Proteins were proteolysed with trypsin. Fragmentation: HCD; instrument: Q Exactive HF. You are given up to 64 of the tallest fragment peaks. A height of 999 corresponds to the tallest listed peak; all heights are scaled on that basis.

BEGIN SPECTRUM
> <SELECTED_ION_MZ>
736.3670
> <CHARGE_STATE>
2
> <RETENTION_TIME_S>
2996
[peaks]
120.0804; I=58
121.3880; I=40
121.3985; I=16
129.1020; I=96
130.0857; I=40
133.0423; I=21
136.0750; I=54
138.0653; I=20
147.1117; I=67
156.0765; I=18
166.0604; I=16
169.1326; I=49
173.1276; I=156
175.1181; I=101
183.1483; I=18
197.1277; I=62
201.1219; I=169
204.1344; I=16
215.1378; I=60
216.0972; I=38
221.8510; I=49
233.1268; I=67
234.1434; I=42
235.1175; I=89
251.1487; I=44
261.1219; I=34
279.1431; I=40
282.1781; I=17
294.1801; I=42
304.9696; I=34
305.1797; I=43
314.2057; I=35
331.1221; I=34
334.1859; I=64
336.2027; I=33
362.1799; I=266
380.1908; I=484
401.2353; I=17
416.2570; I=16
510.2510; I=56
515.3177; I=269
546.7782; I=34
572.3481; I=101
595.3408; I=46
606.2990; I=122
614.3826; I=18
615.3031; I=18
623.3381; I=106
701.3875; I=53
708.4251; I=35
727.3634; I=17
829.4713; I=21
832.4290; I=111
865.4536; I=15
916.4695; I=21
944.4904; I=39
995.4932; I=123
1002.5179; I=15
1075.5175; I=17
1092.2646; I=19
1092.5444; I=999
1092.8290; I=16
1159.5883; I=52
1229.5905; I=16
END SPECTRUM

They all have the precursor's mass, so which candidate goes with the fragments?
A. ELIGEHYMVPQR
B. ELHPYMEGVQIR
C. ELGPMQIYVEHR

B

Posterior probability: 99%
What each peak is: 1092.5444 [y9], 380.1908 [b3], 362.1799 [b3-18], 995.4932 [y8], 606.2990 [y10-18^2], 832.4290 [y7], 572.3481 [y5], 175.1181 [y1], 235.1175 [HP internal], 233.1268 [PY-28 internal], 215.1378 [a2], 136.0750 [immonium Y], 701.3875 [y6], 251.1487 [LH internal], 261.1219 [PY internal], 546.7782 [y9^2], 615.3031 [y10^2], 727.3634 [p-18^2], 1075.5175 [y9-17], 416.2570 [y3]
Another precursor seems to contribute: SLISQDSQVPLASK (2+), giving 147.1117 [y1], 201.1219 [b2], 234.1434 [y2], 305.1797 [y3], 314.2057 [b3], 401.2353 [b4], 515.3177 [y5], 614.3826 [y6], 829.4713 [y8], 1159.5883 [y11]